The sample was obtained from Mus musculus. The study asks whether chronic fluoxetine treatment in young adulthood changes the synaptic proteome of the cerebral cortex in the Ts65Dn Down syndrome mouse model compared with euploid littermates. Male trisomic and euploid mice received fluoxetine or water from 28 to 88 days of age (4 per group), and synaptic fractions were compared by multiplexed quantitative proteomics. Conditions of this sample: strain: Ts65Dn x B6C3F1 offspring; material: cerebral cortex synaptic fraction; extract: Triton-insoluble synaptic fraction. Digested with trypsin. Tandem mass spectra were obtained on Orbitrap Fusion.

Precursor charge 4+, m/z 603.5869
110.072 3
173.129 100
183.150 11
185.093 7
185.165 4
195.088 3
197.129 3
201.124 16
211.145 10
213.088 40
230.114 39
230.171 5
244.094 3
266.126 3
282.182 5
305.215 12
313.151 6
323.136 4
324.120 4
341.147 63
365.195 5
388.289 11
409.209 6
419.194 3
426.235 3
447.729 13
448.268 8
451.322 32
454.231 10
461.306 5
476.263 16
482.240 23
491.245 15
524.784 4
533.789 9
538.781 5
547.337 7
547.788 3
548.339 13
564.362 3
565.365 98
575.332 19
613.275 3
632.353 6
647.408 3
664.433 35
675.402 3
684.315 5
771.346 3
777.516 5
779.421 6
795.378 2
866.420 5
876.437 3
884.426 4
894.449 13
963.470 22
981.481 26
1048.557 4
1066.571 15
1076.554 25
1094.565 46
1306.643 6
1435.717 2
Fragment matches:
110.07  Imm-H
173.13  a(2)
183.15  int. PL-CO
185.09  int. PD-CO
195.09  int. GH
197.13  int. VP
201.12  b(2)
211.15  int. PL
213.09  int. PD
244.09  int. DQ
266.13  int. AGH
282.18  int. PLA
305.22  tag ion
341.15  int. PDQ
365.20  int. AGHV
419.19  int. VGFD
451.32  y(1)
454.23  int. LPDQ
476.26  int. PLAGH
538.78  b(11)-H2O^2
547.79  b(11)^2
548.34  y(2)-NH3
565.37  y(2)
575.33  int. PLAGHV
647.41  y(3)-NH3
664.43  y(3)
777.52  y(4)
1066.57  a(11)
1076.55  b(11)-H2O
1094.57  b(11)
Best hit: TVPLAGHVGFDSLPDQLVNK[+304.2071]
Confidence: 0.90
Mods: a TMTpro tag on K20; Monoisotopic mass: 2410.3181 Da; Error: +0.2 ppm; Share of listed intensity explained: 68%; Cleavages seen: 6 of 19; Source protein: Septin-6 (Septin6, Q9R1T4); Residues: 16-35; Organism: Mus musculus; Stretches of unproven order: T1-V2, P3-D11, S12-Q16